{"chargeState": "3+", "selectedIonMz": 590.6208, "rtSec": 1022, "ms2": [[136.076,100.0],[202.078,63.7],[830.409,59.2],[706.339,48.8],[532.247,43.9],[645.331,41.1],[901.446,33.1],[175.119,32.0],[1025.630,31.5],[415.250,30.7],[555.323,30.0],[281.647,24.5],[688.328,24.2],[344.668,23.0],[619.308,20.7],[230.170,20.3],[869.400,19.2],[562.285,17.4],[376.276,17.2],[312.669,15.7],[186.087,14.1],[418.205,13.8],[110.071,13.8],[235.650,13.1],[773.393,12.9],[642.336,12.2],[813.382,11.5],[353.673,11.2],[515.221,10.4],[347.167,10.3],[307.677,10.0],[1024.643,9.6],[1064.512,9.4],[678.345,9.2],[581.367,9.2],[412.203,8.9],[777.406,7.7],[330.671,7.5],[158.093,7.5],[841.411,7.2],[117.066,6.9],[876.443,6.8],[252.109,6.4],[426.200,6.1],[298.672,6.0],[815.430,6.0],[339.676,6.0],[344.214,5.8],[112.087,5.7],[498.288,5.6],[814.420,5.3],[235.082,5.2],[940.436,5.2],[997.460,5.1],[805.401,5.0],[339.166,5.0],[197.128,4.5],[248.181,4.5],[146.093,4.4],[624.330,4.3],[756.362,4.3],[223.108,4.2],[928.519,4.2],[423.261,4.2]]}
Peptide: (tmt)-NAM(ox)GSYAGQLNAGDR
Confidence: very strong
Chemical formula: C69[13C]4H117N22[15N]O26S
Share of listed intensity explained: 63%
Precursor neutral mass: 1768.841 Da
Residues whose order the peaks leave open: G13-D14
Labelled peaks:
- 175.119: y1
- 347.167: y3
- 418.205: y4
- 532.247: y5
- 645.331: y6
- 773.393: y7
- 830.409: y8
- 901.446: y9
- 1064.512: y10
- 344.214: b1
- 415.250: b2
- 562.285: b3
- 619.308: b4
- 706.339: b5
- 869.400: b6
- 940.436: b7
- 997.460: b8
- 158.093: y1-NH3
- 515.221: y5-NH3
- 756.362: y7-NH3
- 813.382: y8-NH3
- 498.288: b3-CH4SO
- 642.336: b5-CH4SO
- 688.328: b5-H2O
- 805.401: b6-CH4SO
- 876.443: b7-CH4SO
- 678.345: a5
- 841.411: a6
- 186.087: int(GQ)
- 112.087: immonium R-NH3
- 136.076: immonium Y
- 230.170: whole tag

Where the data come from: The sample is from Chryseobacterium sp. P567. Experimental condition: strain: WX1; material: cells; time: 24 h; medium: doxycycline degradation medium. Digested with trypsin. Instrument: Orbitrap Exploris 480; fragmentation: HCD.